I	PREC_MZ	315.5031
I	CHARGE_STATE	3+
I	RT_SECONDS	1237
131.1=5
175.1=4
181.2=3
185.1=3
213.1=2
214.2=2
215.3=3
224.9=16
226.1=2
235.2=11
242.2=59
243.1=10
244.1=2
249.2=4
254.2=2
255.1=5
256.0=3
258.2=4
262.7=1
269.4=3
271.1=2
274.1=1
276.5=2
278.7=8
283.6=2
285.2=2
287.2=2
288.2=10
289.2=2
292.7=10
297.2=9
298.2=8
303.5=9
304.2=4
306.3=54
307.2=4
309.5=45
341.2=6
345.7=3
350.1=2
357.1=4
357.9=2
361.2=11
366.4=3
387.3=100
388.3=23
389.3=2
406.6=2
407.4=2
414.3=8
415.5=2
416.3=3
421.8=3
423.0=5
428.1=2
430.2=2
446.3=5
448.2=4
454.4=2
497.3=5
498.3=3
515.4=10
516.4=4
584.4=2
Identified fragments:
175.1	y1
304.2	y2
361.2	y3
448.2	y4
224.9	y4++
497.3	b4
292.7	b5++
309.5	precursor-H2O+++
Matches: {"VHIFSGER": 0.98}
Modified residues: none
Molecular formula: C42H65N13O12
Monoisotopic mass: 943.4876 Da
Matched intensity: 18%
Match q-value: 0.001
Precursor neutral mass: 943.487 Da

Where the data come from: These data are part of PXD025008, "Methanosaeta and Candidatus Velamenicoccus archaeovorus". The sample: run type: fraction series; organism: Methanosaeta and Candidatus Velamenicoccus archaeovorus (enrichment culture); material: cells; medium: methanogenic medium with limonene as carbon source; fraction: gel slice 10. The proteins had been digested by trypsin. Instrument = LTQ Orbitrap Velos; fragmentation = CID. Fragment tolerance: 0.5 m/z.